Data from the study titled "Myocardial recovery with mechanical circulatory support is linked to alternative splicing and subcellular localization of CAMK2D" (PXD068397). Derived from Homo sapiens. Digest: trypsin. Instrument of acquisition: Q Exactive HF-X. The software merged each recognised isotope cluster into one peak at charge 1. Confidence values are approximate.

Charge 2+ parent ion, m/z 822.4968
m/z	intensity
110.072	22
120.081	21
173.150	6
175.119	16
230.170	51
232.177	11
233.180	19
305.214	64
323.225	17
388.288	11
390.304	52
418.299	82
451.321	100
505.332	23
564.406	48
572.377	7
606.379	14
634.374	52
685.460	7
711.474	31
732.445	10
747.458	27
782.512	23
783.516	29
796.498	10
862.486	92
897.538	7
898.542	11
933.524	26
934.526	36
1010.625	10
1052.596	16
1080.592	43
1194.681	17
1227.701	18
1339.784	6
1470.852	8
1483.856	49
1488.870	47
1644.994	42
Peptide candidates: {"(tmtpro)-ISELDAFLK(tmtpro)": "firm"}
Monoisotopic mass: 1642.9791 Da; Mass error: -0.0 ppm; Backbone bonds with an ion: 8 of 8; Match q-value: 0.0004; Source protein: Proteasome activator complex subunit 1 (PSME1, Q06323); Location: 37-45; Taxon: Homo sapiens
Fragment matches:
451.321  y1
564.406  y2
711.474  y3
782.512  y4
897.538  y5
1010.625  y6
418.299  b1
505.332  b2
634.374  b3
747.458  b4
862.486  b5
933.524  b6
1080.592  b7
390.304  a1
606.379  a3
1052.596  a7
120.081  F immonium
305.214  whole tag